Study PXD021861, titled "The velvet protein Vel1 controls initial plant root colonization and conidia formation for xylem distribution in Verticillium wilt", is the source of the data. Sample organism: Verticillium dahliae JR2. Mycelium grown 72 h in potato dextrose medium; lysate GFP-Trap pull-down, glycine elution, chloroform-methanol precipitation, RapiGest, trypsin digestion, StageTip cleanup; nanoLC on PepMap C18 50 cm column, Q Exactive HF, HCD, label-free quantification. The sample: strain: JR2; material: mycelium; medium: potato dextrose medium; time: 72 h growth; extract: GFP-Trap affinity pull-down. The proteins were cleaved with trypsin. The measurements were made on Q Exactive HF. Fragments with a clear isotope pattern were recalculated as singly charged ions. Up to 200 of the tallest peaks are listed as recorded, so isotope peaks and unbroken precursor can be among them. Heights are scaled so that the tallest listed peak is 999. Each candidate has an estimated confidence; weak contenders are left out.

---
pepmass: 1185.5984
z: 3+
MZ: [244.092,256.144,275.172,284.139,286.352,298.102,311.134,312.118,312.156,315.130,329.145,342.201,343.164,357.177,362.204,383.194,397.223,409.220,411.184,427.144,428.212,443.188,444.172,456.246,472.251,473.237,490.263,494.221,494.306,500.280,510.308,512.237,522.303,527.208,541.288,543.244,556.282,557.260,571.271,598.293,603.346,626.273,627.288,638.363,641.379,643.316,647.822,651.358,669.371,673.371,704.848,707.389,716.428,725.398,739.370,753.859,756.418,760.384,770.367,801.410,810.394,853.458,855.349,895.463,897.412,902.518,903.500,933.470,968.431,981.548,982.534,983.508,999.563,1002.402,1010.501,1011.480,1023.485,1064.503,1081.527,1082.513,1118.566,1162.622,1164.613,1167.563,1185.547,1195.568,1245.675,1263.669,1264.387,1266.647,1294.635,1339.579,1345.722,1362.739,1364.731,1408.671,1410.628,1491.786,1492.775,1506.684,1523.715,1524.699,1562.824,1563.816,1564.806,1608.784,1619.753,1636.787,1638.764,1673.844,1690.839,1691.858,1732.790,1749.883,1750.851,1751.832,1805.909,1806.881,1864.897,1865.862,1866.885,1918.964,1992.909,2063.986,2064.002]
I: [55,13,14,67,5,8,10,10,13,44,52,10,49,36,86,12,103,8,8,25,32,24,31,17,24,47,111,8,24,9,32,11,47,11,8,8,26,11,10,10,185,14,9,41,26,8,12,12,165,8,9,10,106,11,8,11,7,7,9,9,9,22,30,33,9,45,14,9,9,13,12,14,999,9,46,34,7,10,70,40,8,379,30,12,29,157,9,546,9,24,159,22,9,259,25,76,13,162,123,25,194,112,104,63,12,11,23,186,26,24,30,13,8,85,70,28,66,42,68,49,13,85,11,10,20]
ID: LASLHFPEDANVNDILDQAEVTYPWLLQSGAK
Match confidence: 99%
PTMs: none | Elemental formula: C161H244N40O51 | Theoretical neutral mass: 3553.7729 Da | Error: +0.1 ppm | Share of listed intensity explained: 83% | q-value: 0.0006 | Neutral mass: 3553.773 Da | Order not fixed by the main ion series: L1-H5, P7-E8, G30-K32
Peak labels: 244.092 int. DQ, 256.144 int. PW-CO, 275.172 y3, 284.139 int. PW, 315.130 int. DQA, 329.145 int. VND, 342.201 int. DIL, 343.164 int. NDI, 357.177 int. LDQ, 362.204 y4, 397.223 int. PWL, 409.220 int. ASLH, 428.212 int. LDQA, 443.188 int. NVND, 444.172 int. DQAE, 456.246 int. NDIL, 472.251 y5-H2O, 473.237 y5-NH3, 490.263 y5, 494.306 a5, 500.280 y9++, 510.308 int. PWLL, 522.303 b5, 527.208 int. PEDAN, 598.293 b11++, 603.346 y6, 626.273 int. PEDANV, 638.363 int. PWLLQ, 641.379 a6, 647.822 b12++, 651.358 b6-H2O, 669.371 b6, 673.371 y12-NH3++, 704.848 b13++, 716.428 y7, 725.398 int. PWLLQS, 753.859 b14-NH3++, 810.394 b15-NH3++, 895.463 b8, 902.518 y8, 981.548 y9-H2O, 982.534 y9-NH3, 999.563 y9, 1010.501 b9, 1023.485 b19-H2O++, 1081.527 b10, 1162.622 y10, 1195.568 b11, 1245.675 y11-H2O, 1263.669 y11, 1266.647 a12, 1294.635 b12, 1345.722 y12-NH3, 1362.739 y12, 1408.671 b13, 1491.786 y13, 1506.684 b14-NH3, 1523.715 b14, 1562.824 y14, 1563.816 y14 13C, 1564.806 y14 13C2, 1619.753 b15-NH3, 1636.787 b15, 1673.844 y15-NH3, 1749.883 b16, 1805.909 y16, 1864.897 b17, 1918.964 y17, 2064.002 b19